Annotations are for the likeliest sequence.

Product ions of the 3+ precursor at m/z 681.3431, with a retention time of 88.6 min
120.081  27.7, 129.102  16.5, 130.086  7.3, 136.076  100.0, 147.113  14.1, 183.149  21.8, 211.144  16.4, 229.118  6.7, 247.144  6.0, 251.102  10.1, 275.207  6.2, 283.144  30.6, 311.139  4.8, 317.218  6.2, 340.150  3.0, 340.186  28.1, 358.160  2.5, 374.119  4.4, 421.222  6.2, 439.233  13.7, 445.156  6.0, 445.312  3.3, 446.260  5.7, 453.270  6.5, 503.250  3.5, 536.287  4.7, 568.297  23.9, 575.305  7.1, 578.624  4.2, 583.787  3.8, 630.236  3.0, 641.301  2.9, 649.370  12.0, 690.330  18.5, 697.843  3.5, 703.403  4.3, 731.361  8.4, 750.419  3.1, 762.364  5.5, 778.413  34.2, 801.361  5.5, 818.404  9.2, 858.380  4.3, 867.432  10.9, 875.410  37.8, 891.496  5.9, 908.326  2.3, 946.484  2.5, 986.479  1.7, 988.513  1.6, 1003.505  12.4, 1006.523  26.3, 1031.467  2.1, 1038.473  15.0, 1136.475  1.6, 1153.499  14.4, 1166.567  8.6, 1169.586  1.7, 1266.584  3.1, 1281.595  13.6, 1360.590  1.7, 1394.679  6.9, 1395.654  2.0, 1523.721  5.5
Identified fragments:
y1 +K 147.11
b8 818.40
b12 1281.60
b12(2+) 641.30
b13 +I 1394.68
b13(2+) 697.84
b14 +E 1523.72
b14(2+) 762.36
y1-H2O 129.10
y1-NH3 130.09
imm(Y) 136.08
Candidates, best first:
- ALDYGVQAGMKM[+15.9949]IEQMLK	weak
- ALDYGVQAGM[+15.9949]KMIEQMLK	very weak
From protein: BPI fold-containing family C protein (BPIFC, Q8NFQ6); Location: 38-55; Measured neutral mass: 2041.007 Da

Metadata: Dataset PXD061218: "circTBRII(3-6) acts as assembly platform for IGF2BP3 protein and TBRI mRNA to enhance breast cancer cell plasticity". Biological source: Homo sapiens. Peptides were generated by digestion with trypsin. Fragmentation by HCD; spectra measured on Orbitrap Exploris 480.